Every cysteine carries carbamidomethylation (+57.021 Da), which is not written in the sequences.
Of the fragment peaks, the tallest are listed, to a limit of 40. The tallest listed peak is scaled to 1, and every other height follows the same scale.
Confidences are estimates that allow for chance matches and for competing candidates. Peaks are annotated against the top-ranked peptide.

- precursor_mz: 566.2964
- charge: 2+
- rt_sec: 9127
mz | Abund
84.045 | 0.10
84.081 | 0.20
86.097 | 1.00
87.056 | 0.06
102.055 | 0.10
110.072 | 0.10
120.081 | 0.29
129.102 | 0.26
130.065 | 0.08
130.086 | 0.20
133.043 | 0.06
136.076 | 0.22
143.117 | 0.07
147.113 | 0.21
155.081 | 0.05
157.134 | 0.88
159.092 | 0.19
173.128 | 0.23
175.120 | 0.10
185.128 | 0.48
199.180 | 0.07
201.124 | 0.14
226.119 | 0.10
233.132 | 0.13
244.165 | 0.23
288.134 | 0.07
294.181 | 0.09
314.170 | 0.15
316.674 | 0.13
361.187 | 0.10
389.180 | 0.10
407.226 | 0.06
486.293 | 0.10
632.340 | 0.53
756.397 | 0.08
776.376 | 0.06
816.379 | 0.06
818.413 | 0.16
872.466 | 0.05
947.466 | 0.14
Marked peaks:
ion	m/z
imm. L/I	86.097
a2+	157.134
y6+	632.340
b2+	185.128
y1-H2O+	129.102
y2+	244.165
imm. Y	136.076
y1+	147.113
imm. K-NH3	84.081
y1-NH3+	130.086
imm. W	159.092
y7+	818.413
b3+	314.170
y8+	947.466
y6++	316.674
internal-PGA	226.119
imm. E	102.055
internal-PGAY	389.180
imm. E-H2O	84.045
y3+	407.226
internal-PG	155.081
Rank 1: AIEWPGAYPK
Confidence: very high, 99%
Elemental formula: C55H78N12O14
Precursor error: +1.9 ppm
Share of listed intensity explained: 74%
Measured neutral mass: 1130.578 Da
Stretches of unproven order: A1-I2, P5-A7

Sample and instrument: The sample originates from Homo sapiens. Sample conditions: material: peripheral blood mononuclear cell nuclear extract; treatment: none (nuclear proteome); extract: nuclear extract, FASP digest; method: label-free, SAX fractionation; fraction: SAX pH 8. The data were collected using HCD fragmentation.